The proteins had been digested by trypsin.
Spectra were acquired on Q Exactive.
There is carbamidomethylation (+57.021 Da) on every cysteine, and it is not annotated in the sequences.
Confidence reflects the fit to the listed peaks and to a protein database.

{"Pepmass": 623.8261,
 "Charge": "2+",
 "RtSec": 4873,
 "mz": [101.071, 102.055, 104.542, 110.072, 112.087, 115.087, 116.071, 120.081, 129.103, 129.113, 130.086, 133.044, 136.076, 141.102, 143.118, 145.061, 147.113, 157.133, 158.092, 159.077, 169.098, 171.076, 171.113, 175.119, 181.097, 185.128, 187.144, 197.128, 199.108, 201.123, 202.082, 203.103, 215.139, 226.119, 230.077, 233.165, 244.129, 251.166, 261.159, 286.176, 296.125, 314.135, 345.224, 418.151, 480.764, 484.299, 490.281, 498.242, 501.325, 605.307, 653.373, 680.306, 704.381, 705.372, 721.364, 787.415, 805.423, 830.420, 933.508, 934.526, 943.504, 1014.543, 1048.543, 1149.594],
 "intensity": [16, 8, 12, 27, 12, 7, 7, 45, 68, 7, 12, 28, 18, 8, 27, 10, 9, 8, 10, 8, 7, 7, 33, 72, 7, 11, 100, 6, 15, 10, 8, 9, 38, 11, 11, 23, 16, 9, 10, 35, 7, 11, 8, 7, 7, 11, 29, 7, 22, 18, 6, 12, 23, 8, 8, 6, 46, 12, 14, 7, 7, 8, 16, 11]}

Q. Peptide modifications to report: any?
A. No, none to report.

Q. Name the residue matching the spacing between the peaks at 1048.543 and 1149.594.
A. It works out to 101.051, which fits threonine (T) (residue mass 101.048).

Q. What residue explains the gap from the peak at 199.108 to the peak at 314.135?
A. A gap of 115.027 fits aspartate (D), residue mass 115.027.

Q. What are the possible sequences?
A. PTDKTVDALMR [99%]

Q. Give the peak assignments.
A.
175.119	y1
490.281	y4
605.307	y5
704.381	y6
805.423	y7
1048.543	y9
1149.594	y10
199.108	b2
314.135	b3
158.092	y1-17
787.415	y7-18
181.097	b2-18
296.125	b3-18
171.113	a2
112.087	imm. R-17
129.113	imm. R

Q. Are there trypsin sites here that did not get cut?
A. Cleavage was missed after K4, for a total of 1.